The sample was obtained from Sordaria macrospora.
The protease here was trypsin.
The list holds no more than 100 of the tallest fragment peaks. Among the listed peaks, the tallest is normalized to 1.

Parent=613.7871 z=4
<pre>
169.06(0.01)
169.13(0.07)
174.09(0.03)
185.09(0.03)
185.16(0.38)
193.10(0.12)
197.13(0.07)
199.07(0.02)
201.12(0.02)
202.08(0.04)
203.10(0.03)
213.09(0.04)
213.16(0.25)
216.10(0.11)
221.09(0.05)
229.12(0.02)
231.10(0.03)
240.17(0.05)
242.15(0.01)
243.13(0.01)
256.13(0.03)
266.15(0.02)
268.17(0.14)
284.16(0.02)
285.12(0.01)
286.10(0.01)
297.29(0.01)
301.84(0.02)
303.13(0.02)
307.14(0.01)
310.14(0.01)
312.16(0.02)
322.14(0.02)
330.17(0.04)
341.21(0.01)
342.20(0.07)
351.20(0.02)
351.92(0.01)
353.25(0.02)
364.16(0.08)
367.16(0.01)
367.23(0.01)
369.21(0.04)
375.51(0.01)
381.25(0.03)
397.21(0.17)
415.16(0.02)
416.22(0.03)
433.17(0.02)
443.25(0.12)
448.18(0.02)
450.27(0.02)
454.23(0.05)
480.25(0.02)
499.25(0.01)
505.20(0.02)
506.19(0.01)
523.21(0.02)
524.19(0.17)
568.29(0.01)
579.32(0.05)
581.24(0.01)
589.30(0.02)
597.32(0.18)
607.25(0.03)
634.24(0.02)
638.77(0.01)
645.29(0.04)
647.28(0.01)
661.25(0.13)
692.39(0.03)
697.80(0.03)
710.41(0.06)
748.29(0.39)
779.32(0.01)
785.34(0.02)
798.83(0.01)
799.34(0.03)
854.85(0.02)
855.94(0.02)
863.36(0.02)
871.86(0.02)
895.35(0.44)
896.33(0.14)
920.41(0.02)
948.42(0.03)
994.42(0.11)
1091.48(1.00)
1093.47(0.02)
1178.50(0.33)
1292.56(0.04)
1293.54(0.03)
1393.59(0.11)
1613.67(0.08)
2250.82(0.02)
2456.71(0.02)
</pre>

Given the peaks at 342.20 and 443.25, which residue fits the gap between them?
Here the gap is 101.05, a match for threonine (T) with its residue mass of 101.05.

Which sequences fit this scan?
  IVETPGLEGYTNSPVFSHC[+57.0215]GC[+57.0215]K | very high, 99%

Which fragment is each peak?
169.13 internal PV-28, 174.09 internal NS-28, 185.09 internal SP, 185.16 a2, 197.13 internal PV, 201.12 internal VE-28, 202.08 internal NS, 203.10 internal ET-28, 213.09 internal ET-18, 213.16 b2, 216.10 internal TN, 221.09 y5^3, 229.12 internal VE, 231.10 internal ET, 243.13 internal LE, 256.13 internal TPG, 266.15 internal SPV-18, 268.17 internal PGL, 284.16 internal SPV, 285.12 internal TNS-18, 303.13 internal TNS, 307.14 y2, 312.16 internal VET-18, 322.14 internal GYT, 330.17 internal VET, 342.20 b3, 364.16 y3, 369.21 internal TPGL, 397.21 internal PGLE, 443.25 b4, 448.18 y7^2, 454.23 internal PGLEG, 524.19 y4, 568.29 internal PVFSH, 579.32 b6-18, 581.24 y10-17^2, 597.32 b6, 661.25 y5, 692.39 b7-18, 710.41 b7, 748.29 y6, 798.83 y14-17^2, 863.36 y15-17^2, 871.86 y15^2, 895.35 y7, 994.42 y8, 1091.48 y9, 1178.50 y10, 1292.56 y11, 1393.59 y12, 1613.67 y14

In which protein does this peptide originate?
Dipeptidyl-peptidase V (SMACR_04565, A0A8S9A5Q7), residues 299 to 320.

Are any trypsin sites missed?
No site was missed.

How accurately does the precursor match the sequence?
Theoretical m/z 613.7872; mass error -0.2 ppm.

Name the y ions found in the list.
y2, y3, y4, y5, y6, y7, y8, y9, y10, y11, y12, y14 and y15.